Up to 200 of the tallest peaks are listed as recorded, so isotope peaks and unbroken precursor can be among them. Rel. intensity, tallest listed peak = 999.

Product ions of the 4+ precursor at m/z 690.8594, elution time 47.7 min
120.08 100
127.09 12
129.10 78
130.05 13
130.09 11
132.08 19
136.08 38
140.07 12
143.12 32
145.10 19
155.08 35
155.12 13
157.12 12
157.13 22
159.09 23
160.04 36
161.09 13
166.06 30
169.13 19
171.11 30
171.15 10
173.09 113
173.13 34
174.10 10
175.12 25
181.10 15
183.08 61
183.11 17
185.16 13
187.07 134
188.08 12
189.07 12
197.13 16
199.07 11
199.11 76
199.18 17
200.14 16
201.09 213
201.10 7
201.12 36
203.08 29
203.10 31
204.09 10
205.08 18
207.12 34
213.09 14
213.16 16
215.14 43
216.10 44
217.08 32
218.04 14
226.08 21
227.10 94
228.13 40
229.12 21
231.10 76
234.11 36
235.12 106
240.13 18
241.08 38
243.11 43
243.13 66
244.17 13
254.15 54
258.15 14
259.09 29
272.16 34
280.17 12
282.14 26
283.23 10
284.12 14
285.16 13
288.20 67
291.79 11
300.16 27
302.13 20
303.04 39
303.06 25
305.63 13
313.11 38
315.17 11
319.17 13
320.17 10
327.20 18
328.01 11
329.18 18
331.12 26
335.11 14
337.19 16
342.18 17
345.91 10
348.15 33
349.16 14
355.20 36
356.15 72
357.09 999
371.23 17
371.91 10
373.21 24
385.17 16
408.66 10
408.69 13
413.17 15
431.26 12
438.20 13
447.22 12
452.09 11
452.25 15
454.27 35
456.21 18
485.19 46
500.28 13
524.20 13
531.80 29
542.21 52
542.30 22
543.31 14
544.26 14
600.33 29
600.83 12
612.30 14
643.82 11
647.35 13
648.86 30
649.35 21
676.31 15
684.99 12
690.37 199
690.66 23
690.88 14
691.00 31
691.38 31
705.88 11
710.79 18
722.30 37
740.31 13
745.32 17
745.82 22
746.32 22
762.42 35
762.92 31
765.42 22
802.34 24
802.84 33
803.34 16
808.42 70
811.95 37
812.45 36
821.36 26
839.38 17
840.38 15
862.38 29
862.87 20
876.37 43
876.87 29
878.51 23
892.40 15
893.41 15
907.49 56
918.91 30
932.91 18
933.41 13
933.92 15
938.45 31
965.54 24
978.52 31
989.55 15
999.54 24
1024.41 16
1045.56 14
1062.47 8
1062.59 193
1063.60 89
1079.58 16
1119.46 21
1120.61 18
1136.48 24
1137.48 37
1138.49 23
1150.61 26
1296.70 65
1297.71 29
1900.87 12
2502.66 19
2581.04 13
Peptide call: EAVPEEEGPTVVLNPHPSLGYKEIR
How sure: 0.90
Explained intensity: 26% | Bond coverage: 13 of 24 | Observed mass: 2759.408 Da | Cleavage: one end was not made by the enzyme
Assignments:
175.12	y1
288.20	y2
765.42	y6
878.51	y7
965.54	y8
1062.59	y9
531.80	y9(2+)
600.33	y10(2+)
1296.70	y11
648.86	y11(2+)
705.88	y12(2+)
762.42	y13(2+)
811.95	y14(2+)
201.09	b2
300.16	b3
183.08	b2-H2O
282.14	b3-H2O
173.09	a2
272.16	a3
240.13	int. SLG-H2O
258.15	int. SLG
284.12	int. EGP
327.20	int. VLN
349.16	int. NPH
355.20	int. GPTV
356.15	int. PEE
371.23	int. KEI
385.17	int. EGPT
413.17	int. EEGP
485.19	int. PEEE
542.21	int. PEEEG
136.08	imm. Y
174.10	a2 13C
600.83	y10(2+) 13C
649.35	y11(2+) 13C
762.92	y13(2+) 13C
812.45	y14(2+) 13C
1063.60	y9 13C
1297.71	y11 13C

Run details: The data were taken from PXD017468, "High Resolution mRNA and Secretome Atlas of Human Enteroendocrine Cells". The analysed material came from Homo sapiens. Conditions of this sample: material: organoid conditioned medium; treatment: forskolin; dose: 10 µM; time: 24 h secretion after 5 days differentiation; extract: 10 kDa filtrate, endogenous peptides. The sample was digested using trypsin. Note that the data were acquired on Q Exactive HF with HCD fragmentation.